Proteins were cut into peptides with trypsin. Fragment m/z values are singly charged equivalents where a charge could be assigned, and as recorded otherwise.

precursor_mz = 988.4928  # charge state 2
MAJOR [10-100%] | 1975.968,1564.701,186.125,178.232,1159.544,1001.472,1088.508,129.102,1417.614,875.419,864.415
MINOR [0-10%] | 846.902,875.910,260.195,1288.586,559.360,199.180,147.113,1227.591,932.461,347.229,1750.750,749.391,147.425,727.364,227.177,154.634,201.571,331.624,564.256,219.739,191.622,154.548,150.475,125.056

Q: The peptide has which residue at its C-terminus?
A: Residue: lysine (K).

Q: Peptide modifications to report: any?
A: Yes, the peptide is modified: carbamidomethylation on C13.

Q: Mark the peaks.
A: 147.113: y1 +K, 260.195: y2 +L, 347.229: y3 +S, 749.391: y6 +LC(+57.02)E, 864.415: y7 +D, 1001.472: y8 +H, 1088.508: y9 +S, 1159.544: y10 +A, 1288.586: y11 +E, 1417.614: y12 +E, 1564.701: y13 +F, 846.902: y14^2 +K, 875.419: y15^2 +G, 227.177: b2 +LL, 559.360: b5 +GKF, 1227.591: b11, 129.102: y1-H2O, 199.180: a2, 186.125: internal-GK

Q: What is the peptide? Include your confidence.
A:
#1 LLGKFEEASHDLC(+57.02)ESLK (99%)

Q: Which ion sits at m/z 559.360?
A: Ion: b5. m/z: 559.360. Corresponds to the first 5 residues (LLGKF), charge 1+.

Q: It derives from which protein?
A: Heat shock protein 70 cognate-interacting protein-like protein (A0A5Q0TYX2, Spodoptera frugiperda), residues 203 to 219; number of other genes with the same peptide: 3.

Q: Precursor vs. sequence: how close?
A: The calculated m/z equals 988.4933; accordingly, the error equals -0.5 ppm.

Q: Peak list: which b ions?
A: b2, b5 and b11.